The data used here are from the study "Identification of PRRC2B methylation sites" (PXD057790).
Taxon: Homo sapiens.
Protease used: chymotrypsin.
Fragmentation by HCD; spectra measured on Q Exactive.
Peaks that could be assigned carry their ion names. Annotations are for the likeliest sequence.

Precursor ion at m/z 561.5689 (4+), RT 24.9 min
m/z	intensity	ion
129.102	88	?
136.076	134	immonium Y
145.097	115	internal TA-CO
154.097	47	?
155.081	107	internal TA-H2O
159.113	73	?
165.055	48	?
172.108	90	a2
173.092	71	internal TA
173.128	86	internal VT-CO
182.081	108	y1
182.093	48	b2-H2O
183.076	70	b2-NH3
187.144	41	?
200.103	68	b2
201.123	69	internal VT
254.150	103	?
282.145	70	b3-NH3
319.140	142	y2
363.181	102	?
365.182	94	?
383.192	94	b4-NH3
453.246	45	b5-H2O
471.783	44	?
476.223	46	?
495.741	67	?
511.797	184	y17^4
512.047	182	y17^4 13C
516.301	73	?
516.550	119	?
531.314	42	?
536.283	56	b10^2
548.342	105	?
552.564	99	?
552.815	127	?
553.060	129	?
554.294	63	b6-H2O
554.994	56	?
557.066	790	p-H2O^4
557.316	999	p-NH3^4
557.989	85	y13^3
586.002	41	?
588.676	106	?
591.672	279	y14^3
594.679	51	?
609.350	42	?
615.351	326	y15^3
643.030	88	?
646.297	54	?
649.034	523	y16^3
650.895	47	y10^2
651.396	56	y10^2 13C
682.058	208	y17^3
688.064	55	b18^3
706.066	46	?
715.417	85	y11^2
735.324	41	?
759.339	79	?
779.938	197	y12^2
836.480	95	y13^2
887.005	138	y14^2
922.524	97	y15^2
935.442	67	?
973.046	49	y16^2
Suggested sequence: QAVTATLEEKRKEKAKIHY
ID confidence: firm
Calculated monoisotopic mass: 2242.2434 Da
Backbone bonds with an ion: 11 of 18
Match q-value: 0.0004
Precursor neutral mass: 2242.246 Da
Order not shown by the fragments: Q1-A2, R11-I17